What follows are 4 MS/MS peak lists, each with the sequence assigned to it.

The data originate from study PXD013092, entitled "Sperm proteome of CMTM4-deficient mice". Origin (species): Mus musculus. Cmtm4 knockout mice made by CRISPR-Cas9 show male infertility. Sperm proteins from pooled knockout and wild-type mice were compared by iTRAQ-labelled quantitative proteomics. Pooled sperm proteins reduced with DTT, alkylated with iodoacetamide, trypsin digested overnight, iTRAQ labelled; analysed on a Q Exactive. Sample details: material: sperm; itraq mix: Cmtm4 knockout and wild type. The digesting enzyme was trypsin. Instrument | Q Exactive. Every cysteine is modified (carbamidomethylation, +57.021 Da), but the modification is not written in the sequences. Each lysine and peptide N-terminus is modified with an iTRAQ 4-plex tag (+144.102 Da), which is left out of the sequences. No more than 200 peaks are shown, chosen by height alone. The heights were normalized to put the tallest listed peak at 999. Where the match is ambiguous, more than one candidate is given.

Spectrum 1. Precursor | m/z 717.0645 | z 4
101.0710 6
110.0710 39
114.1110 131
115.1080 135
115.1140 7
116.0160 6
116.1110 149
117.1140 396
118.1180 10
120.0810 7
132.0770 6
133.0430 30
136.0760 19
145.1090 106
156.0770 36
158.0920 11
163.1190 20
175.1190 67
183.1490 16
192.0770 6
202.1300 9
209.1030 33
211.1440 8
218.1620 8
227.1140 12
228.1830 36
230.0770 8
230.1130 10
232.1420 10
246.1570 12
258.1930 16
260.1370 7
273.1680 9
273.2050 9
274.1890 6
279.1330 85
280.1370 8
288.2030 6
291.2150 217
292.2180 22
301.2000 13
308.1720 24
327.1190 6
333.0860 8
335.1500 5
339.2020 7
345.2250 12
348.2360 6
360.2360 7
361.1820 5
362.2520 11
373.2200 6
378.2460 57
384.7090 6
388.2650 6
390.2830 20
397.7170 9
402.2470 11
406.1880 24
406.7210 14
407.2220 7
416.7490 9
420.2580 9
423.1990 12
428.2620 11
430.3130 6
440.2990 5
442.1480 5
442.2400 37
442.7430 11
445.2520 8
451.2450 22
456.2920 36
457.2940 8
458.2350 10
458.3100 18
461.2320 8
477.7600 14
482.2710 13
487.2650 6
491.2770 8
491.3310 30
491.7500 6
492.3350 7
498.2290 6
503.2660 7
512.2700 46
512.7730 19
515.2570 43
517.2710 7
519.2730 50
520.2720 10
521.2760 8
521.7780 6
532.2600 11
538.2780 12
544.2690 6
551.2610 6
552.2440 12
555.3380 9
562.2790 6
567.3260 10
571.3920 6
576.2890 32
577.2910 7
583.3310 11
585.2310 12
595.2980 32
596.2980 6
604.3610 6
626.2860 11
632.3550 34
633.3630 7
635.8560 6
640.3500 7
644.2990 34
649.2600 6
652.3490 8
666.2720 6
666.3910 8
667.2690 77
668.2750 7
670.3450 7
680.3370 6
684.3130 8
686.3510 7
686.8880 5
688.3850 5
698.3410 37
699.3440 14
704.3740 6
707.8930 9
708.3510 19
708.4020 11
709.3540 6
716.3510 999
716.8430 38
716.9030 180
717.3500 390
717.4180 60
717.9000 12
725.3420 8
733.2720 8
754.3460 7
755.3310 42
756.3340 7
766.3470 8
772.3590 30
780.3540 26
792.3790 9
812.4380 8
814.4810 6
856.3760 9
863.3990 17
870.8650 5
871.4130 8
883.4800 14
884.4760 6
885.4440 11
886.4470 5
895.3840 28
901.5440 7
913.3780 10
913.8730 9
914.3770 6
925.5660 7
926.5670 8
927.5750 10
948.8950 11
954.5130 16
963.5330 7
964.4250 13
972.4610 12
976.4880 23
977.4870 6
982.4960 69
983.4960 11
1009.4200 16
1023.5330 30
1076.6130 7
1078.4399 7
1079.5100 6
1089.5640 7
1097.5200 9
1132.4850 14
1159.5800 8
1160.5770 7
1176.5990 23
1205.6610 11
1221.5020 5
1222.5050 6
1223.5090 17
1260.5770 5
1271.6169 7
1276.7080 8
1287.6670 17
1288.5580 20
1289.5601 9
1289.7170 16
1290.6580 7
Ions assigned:
ion	m/z
y1	291.22
y2	451.25
y3	538.28
y4	595.30
y5	755.33
y6	856.38
y9	1097.52
y10	1260.58
b1	246.16
b2	406.19
b3	519.27
b4	632.36
b5	792.38
b7	964.43
b15(2+)	913.38
b16(2+)	948.90
y1-18	273.21
y1-17	274.19
y4-18	577.29
y9-18	1079.51
a1	218.16
a3	491.28
a4	604.36
int CGD	333.09
int SGCH	442.15
imm. H	110.07
imm. C(cam)	133.04
imm. Y	136.08
intact tag	145.11
reporter ion	114.11
reporter ion	115.11
reporter ion	115.11
reporter ion	116.11
reporter ion	117.11
reporter ion 13C	118.12
y1 13C	292.22
b3 13C	520.27
y4 13C	596.30
b4 13C	633.36
y5 13C	756.33
b15(2+) 13C	913.87
b15(2+) 13C2	914.38
Putative peptide: TCLICGDEASGCHYGALTCGSCK
Posterior probability: 0.99
Modified residues: only the fixed ones
Matched intensity: 31%
Order not fixed by the main ion series: G6-D7, E8-H13

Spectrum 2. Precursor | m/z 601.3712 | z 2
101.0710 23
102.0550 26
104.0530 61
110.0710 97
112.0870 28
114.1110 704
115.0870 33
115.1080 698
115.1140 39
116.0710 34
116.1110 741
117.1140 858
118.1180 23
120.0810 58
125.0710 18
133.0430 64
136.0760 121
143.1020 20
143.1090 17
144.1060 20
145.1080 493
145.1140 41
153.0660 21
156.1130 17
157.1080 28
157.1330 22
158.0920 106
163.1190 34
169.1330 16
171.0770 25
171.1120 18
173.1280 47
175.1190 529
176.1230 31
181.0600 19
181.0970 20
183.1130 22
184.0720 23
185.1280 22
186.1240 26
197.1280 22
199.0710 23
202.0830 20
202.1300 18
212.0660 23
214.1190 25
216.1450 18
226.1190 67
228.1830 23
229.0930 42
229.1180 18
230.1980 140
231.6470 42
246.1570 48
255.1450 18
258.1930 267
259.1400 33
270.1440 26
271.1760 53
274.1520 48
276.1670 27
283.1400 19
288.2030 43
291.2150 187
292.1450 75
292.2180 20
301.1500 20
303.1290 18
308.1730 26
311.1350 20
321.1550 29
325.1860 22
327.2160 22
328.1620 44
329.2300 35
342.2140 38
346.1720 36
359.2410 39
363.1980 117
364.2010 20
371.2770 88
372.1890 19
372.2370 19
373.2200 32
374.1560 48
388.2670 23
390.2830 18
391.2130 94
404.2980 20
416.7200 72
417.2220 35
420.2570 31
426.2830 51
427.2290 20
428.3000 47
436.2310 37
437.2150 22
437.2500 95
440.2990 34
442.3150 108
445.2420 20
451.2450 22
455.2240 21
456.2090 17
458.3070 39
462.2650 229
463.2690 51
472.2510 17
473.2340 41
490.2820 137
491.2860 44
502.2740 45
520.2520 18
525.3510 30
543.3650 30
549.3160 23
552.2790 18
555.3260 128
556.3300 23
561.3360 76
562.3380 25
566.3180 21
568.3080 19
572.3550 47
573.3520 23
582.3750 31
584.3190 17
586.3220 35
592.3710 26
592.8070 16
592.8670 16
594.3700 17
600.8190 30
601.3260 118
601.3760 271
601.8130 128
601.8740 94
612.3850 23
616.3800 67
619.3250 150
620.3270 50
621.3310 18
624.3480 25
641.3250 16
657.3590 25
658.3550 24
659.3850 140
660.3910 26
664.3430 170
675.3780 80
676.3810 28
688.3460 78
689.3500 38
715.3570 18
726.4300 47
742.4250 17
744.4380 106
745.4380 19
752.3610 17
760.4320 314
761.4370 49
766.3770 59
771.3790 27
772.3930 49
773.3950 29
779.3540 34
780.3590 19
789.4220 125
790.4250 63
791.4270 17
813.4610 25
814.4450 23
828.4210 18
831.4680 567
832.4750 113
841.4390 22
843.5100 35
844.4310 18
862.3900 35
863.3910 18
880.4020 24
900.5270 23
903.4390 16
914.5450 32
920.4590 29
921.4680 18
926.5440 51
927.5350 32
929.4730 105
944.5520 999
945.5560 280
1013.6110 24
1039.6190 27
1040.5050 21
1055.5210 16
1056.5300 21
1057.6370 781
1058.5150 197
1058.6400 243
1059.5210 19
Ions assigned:
ion	m/z
y1	175.12
y2	288.20
y3	359.24
y4	458.31
y5	572.36
y6	659.39
y7	760.43
y8	831.47
y9	944.55
b1	258.19
b2	371.28
b3	442.32
b4	543.37
b6	744.44
b7	843.51
b8	914.55
y1-18	157.11
y1-17	158.09
y2-17	271.18
y3-17	342.21
y4-18	440.30
y5-17	555.33
y7-18	742.43
y8-18	813.46
y8-17	814.45
y9-18	926.54
y9-17	927.54
b4-18	525.35
b5-18	612.39
b6-18	726.43
a1	230.20
precursor-18(2+)	592.37
precursor(2+)	601.38
int LA-28	157.13
int VA	171.11
int SN-18	184.07
int LA	185.13
int NV-28	186.12
int SN	202.08
int NV	214.12
int SNV-18	283.14
int SNV	301.15
int TSN	303.13
int SNVA	372.19
imm. R-17	112.09
intact tag	145.11
reporter ion	114.11
reporter ion	115.11
reporter ion	115.11
reporter ion	116.11
reporter ion	117.11
reporter ion 13C	118.12
y1 13C	176.12
y5-17 13C	556.33
precursor-18(2+) 13C	592.87
precursor(2+) 13C	601.87
y6 13C	660.39
b6 13C	745.44
y7 13C	761.44
y8 13C	832.48
y9 13C	945.56
Putative peptide: ILATSNVALR
Posterior probability: 0.99
Modified residues: only the fixed ones
Matched intensity: 57%
Order not fixed by the main ion series: none

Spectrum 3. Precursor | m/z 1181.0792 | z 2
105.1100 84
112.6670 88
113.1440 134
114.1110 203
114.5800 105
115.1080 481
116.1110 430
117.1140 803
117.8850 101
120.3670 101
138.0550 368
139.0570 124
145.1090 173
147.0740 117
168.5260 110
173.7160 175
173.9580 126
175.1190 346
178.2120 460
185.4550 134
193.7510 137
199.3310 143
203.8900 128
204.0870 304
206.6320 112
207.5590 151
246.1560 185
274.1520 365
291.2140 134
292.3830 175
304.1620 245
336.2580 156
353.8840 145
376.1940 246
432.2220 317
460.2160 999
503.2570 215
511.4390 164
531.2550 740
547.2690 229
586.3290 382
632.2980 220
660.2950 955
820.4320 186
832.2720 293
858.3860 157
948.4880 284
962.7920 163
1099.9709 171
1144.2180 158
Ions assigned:
ion	m/z
y1	175.12
y4	376.19
y6	586.33
y8	820.43
y10	948.49
b1	274.15
b3	460.22
b4	531.26
b5	660.30
a1	246.16
a3	432.22
a4	503.26
a5	632.30
intact tag	145.11
reporter ion	114.11
reporter ion	115.11
reporter ion	116.11
reporter ion	117.11
Putative peptide: EGEAEPTAEQNLGASFPLGGSR
Posterior probability: 0.90
Modified residues: only the fixed ones
Matched intensity: 58%
Order not fixed by the main ion series: G2-E3, P6-L12, G13-A14, S15-F16, P17-L18, G19-S21

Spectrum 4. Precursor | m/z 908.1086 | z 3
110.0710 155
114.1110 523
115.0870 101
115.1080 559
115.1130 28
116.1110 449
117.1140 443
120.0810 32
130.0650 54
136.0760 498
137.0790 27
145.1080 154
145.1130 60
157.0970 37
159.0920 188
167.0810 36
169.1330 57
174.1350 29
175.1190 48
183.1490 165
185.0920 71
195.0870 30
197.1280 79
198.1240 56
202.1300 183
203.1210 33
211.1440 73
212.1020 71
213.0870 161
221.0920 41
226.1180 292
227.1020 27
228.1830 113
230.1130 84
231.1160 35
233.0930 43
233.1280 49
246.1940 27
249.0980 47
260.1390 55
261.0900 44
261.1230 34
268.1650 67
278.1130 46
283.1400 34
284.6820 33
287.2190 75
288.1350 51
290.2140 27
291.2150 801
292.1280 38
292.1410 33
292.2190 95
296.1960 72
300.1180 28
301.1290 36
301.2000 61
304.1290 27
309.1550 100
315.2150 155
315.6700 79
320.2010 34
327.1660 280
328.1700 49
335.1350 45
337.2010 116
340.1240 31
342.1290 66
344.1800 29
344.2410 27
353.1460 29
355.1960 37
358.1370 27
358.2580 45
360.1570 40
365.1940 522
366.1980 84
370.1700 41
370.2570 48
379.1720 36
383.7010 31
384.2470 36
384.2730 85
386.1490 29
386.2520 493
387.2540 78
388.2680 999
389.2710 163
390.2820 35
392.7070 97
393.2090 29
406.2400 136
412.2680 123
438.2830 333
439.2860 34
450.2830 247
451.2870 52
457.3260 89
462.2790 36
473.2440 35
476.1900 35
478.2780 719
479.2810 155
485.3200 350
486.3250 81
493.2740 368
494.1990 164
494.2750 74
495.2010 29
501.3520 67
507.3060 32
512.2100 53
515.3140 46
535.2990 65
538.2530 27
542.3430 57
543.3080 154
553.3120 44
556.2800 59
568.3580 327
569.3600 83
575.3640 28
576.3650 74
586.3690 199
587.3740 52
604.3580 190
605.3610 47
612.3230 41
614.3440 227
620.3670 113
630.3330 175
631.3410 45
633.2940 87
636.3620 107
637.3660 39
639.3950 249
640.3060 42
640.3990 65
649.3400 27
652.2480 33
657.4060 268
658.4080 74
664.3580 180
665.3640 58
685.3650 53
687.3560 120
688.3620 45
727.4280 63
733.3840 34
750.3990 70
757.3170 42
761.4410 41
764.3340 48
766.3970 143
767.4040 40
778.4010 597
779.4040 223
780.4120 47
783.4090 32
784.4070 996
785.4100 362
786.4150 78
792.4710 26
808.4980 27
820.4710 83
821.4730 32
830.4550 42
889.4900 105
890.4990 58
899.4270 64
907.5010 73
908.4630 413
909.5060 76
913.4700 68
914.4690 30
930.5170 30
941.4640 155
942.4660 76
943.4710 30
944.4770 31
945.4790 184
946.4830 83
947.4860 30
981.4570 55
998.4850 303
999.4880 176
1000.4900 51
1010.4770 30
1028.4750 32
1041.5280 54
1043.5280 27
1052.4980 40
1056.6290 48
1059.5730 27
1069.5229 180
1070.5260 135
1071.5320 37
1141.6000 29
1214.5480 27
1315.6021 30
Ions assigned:
ion	m/z
y1	291.22
y2	406.24
y3	493.27
y4	630.33
y4(2+)	315.67
y5	687.36
y5(2+)	344.18
y6	784.41
y6(2+)	392.71
y7	899.43
y8	1028.48
y9	1214.55
y10	1315.60
b1	202.13
b2	365.19
b3	478.28
b4	664.36
b5	778.40
b6	941.46
b7	998.49
b8	1069.52
y4-18	612.32
y6-18	766.40
y6-18(2+)	383.70
b7-17	981.46
b8-17	1052.50
a1	174.14
a2	337.20
a3	450.28
a4	636.36
a6	913.47
a8	1041.53
int IP-28	183.15
int DP-28	185.09
int GH	195.09
int PQ-28	198.12
int IP	211.14
int QT-18	212.10
int DP	213.09
int YG	221.09
int PQ	226.12
int QT	230.11
int TW-28	260.14
int NY	278.11
int TW	288.14
int YGA	292.13
int PGH	292.14
int WN	301.13
int PQT-18	309.16
int PQT	327.17
int NYG	335.14
int HSD	340.12
int EDP	342.13
int PGHS	379.17
int PGHSD	494.20
int PQTWED	757.32
imm. H	110.07
imm. Y	136.08
imm. W	159.09
intact tag	145.11
reporter ion	114.11
reporter ion	115.11
reporter ion	115.11
reporter ion	116.11
reporter ion	117.11
imm. Y 13C	137.08
y1 13C	292.22
int PQT 13C	328.17
b2 13C	366.20
y6(2+) 13C	393.21
a3 13C	451.29
b3 13C	479.28
y3 13C	494.28
int PGHSD 13C	495.20
y4 13C	631.34
a4 13C	637.37
b4 13C	665.36
y5 13C	688.36
y6-18 13C	767.40
b5 13C	779.40
b5 13C2	780.41
y6 13C	785.41
y6 13C2	786.42
a6 13C	914.47
b6 13C	942.47
b6 13C2	943.47
b6 13C3	944.48
b7 13C	999.49
b7 13C2	1000.49
b8 13C	1070.53
b8 13C2	1071.53
Putative peptide: GYIWNYGAIPQTWEDPGHSDK
Posterior probability: 0.99
Modified residues: only the fixed ones
Matched intensity: 59%
Order not fixed by the main ion series: I9-Q11